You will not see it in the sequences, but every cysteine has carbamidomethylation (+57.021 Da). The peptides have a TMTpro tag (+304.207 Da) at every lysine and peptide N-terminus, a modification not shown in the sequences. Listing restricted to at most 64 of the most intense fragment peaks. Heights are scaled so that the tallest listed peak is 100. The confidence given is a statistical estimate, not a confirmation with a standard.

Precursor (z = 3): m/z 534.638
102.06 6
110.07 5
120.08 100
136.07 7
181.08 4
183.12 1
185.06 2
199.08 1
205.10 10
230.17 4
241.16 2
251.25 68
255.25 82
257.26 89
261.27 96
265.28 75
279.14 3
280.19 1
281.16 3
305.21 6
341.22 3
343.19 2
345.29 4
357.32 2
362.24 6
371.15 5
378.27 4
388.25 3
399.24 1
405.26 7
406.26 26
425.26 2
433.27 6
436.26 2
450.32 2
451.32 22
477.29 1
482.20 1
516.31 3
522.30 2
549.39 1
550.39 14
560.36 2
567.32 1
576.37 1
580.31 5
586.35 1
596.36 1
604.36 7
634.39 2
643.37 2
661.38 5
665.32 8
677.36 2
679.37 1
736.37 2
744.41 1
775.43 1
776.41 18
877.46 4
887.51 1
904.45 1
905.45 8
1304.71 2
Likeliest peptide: TPTGDEFVK (99%)
Chemical formula: C60[13C]14H118N12[15N]4O22; Share of listed intensity explained: 30%; Backbone bonds with an ion: 7 of 8; Stretches of unproven order: P2-T3
Explained peaks: 451.32 y1, 550.39 y2, 406.26 b1, 604.36 b3, 661.38 b4, 776.41 b5, 905.45 b6, 586.35 b3-H2O, 643.37 b4-H2O, 378.27 a1, 576.37 a3, 877.46 a6, 371.15 internal PTGD, 102.06 imm. E, 120.08 imm. F, 305.21 whole tag

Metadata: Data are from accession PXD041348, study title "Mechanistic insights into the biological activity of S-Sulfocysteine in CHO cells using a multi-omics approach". Sample organism: Cricetulus griseus. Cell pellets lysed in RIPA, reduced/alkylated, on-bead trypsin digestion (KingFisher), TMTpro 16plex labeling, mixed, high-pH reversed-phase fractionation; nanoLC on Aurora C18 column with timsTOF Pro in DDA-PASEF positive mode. Sample conditions: run type: fraction series; strain: CHO-K1 GS; material: cells; extract: tryptic peptides, high pH reversed-phase fraction; fraction: fraction 2. Digestion protease: trypsin. The peptides were measured on timsTOF Pro.